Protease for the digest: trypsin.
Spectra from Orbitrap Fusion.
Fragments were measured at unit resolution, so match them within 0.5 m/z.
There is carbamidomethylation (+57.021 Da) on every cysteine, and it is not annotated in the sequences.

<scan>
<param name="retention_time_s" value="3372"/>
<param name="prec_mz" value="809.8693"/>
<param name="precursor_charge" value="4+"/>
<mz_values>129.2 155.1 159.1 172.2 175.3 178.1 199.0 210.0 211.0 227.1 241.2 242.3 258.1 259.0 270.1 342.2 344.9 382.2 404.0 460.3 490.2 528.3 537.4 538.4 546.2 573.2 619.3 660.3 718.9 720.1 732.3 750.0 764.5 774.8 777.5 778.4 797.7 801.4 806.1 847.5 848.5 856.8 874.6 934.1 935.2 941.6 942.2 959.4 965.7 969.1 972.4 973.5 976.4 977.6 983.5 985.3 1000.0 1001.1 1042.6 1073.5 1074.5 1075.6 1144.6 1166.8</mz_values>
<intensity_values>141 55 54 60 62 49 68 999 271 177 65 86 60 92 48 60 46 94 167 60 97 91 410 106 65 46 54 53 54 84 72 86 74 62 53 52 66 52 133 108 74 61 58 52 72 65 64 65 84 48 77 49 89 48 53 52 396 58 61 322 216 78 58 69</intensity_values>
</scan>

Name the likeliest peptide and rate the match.
- ASEEEPEYGEEIKGYPGVQAPEDLEWER [99%]

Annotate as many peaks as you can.
mz,ion
175.3,y1
490.2,y3
619.3,y4
732.3,y5
847.5,y6
976.4,y7
1073.5,y8
537.4,y8++
1144.6,y9
546.2,b5
774.8,b14++
959.4,y7-NH3
270.1,b3-H2O
528.3,b5-H2O
848.5,y6 iso1
977.6,y7 iso1
1074.5,y8 iso1